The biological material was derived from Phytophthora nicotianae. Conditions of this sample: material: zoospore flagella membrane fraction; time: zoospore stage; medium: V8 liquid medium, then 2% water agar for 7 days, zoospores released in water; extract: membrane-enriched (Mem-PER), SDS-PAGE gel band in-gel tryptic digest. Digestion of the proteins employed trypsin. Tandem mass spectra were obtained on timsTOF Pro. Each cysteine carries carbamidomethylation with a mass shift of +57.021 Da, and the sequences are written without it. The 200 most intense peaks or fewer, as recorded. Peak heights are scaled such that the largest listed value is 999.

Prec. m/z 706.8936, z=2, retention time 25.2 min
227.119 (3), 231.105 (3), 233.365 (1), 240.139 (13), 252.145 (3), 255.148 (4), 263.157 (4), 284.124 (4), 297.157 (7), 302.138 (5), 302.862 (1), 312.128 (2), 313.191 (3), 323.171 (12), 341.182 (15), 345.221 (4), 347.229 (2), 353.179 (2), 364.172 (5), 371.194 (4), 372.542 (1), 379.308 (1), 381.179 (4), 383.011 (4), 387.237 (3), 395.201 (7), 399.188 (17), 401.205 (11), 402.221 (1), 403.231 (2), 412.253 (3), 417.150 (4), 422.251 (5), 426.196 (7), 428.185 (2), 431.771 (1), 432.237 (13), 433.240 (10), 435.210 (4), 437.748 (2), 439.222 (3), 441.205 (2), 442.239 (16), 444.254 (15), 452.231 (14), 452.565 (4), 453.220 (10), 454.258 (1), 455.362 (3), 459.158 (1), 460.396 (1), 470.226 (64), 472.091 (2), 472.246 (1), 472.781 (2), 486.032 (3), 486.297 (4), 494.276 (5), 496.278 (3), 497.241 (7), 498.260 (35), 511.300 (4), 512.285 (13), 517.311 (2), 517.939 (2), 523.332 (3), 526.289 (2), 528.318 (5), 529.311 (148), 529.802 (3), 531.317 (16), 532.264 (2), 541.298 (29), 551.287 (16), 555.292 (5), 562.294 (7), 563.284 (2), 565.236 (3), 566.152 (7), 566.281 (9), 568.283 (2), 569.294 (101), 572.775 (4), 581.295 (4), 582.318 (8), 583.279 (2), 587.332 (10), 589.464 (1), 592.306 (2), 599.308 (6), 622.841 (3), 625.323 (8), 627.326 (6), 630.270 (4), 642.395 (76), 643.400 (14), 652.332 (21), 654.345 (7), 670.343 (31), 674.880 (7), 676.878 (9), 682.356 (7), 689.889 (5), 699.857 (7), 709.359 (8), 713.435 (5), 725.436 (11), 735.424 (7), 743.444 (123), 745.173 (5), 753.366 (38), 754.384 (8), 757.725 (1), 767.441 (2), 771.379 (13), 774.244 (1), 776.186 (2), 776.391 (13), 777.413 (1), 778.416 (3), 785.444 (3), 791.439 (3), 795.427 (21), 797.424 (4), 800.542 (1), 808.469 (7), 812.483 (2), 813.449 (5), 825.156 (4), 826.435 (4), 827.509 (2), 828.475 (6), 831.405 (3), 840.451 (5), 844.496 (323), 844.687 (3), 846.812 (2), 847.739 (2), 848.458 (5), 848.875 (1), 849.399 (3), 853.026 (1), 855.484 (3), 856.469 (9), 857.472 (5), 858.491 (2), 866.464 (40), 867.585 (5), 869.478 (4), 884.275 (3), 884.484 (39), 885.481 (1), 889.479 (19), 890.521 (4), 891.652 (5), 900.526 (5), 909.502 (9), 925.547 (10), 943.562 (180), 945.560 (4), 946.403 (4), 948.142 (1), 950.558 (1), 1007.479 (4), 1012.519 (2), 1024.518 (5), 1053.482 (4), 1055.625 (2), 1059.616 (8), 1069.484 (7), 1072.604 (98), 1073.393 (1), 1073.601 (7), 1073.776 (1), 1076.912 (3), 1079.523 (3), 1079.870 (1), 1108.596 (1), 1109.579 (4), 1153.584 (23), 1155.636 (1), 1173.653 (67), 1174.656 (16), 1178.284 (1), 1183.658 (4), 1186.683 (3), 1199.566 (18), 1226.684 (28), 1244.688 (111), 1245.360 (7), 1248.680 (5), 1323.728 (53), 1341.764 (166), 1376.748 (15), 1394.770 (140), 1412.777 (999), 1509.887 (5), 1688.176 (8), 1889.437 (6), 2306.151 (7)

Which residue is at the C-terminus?
Arginine (R).

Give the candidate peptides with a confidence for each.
{"APATEVTTLPSGLR": 0.99}

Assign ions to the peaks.
precursor	1412.777
y8	844.496
y9	943.562
y5	529.311
y7	743.444
y12	1244.688
b6	569.294
y10	1072.604
y6	642.395
y11	1173.653
b5	470.226
y13-H2O	1323.728
b9-H2O	866.464
b9	884.484
PATEV internal	498.260
b7	670.343
a6	541.298
y12-H2O	1226.684
b7-H2O	652.332
PATE internal	399.188
y11 isotope	1174.656
b6-H2O	551.287
b4	341.182
y6 isotope	643.400
y5-NH3	512.285
b4-H2O	323.171
ATEV internal	401.205
y7-H2O	725.436
y9-H2O	925.547
y11 2+	587.332
y10 isotope	1073.601
PATEVT internal	599.308
ATE internal	302.138
y5-H2O	511.300
ATE-H2O internal	284.124
a4	313.191
b9 isotope	885.481
y11-H2O	1155.636

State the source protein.
mitochondrial processing peptidase (L915_07832, W2GXQ1), residues 33 to 46; number of other genes with the same peptide: 1.

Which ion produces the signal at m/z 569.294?
m/z 569.294 is b6: the first 6 residues (APATEV), charge 1+.

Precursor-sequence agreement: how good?
The deviation from the calculated m/z of 706.8908 is +3.9 ppm.

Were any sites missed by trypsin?
It has none.